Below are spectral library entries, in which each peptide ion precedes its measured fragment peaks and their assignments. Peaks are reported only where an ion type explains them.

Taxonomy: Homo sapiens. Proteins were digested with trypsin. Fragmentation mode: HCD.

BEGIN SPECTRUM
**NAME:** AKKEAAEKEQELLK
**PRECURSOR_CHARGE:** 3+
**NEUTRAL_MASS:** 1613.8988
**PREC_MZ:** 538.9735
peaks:
101.071 = 3 "immonium Q"; 102.054 = 7 "immonium E"; 129.102 = 100 "y(1)-H2O"; 130.086 = 11 "y(1)-NH3"; 147.113 = 30 "y(1)"
183.113 = 4 "b(2)-NH3"; 200.139 = 12 "b(2)"; 260.197 = 11 "y(2)"; 364.704 = 5 "b(7)++"; 444.255 = 4 "y(7)++"
472.601 = 10 "y(12)+++"; 502.328 = 4 "y(4)"; 508.782 = 3 "y(8)++"; 533.309 = 7 "parent-NH3+++"; 579.834 = 3 "y(10)++"
621.828 = 9 "b(11)++"; 630.389 = 5 "y(5)"; 635.837 = 5 "y(11)-NH3++"; 644.343 = 14 "y(11)++"; 678.370 = 10 "b(12)++"
699.897 = 6 "y(12)-NH3++"; 708.391 = 48 "y(12)++"; 728.408 = 5 "b(7)"; 734.918 = 9 "b(13)++"; 759.440 = 9 "y(6)"
772.448 = 4 "y(13)++"
END SPECTRUM
Confidence: 99%

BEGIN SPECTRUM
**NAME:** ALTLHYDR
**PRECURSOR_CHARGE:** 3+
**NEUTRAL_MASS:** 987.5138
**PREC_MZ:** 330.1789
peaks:
110.072 = 40 "immonium H"; 112.087 = 3 "immonium R-NH3"; 136.075 = 4 "immonium Y"; 157.134 = 54 "a(2)"; 158.093 = 3 "y(1)-NH3"
175.119 = 43 "y(1)"; 185.128 = 7 "b(2)"; 187.144 = 45 "int(LT-CO)"; 215.139 = 7 "int(LT)"; 251.149 = 6 "int(LH)"
290.144 = 6 "y(2)"; 295.638 = 100 "y(4)++"; 301.129 = 8 "int(HY)"; 352.183 = 8 "y(5)++"; 402.703 = 21 "y(6)++"
453.209 = 79 "y(3)"; 459.249 = 6 "y(7)++"; 590.268 = 70 "y(4)"; 703.352 = 17 "y(5)"
END SPECTRUM
Confidence: 99%

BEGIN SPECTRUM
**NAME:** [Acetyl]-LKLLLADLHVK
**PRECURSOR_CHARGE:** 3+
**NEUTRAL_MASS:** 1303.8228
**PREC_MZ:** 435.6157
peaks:
110.072 = 11 "immonium H"; 129.102 = 8 "y(1)-H2O"; 130.087 = 9 "y(1)-NH3"; 147.113 = 19 "y(1)"; 199.180 = 22 "int(LL-CO)"
209.139 = 5 "int(HV-CO)"; 227.175 = 7 "int(LL)"; 237.134 = 11 "int(HV)"; 246.182 = 6 "y(2)"; 248.667 = 6 "y(4)++"
251.148 = 7 "int(LH)"; 256.202 = 19 "a(2)"; 284.197 = 69 "b(2)"; 341.697 = 7 "y(6)++"; 350.218 = 6 "int(LHV)"
366.178 = 11 "int(DLH)"; 383.241 = 22 "y(3)"; 397.282 = 100 "b(3)"; 496.324 = 18 "y(4)"; 510.367 = 32 "b(4)"
611.354 = 50 "y(5)"; 623.448 = 8 "b(5)"; 682.388 = 58 "y(6)"; 795.472 = 21 "y(7)"
END SPECTRUM
Confidence: 99%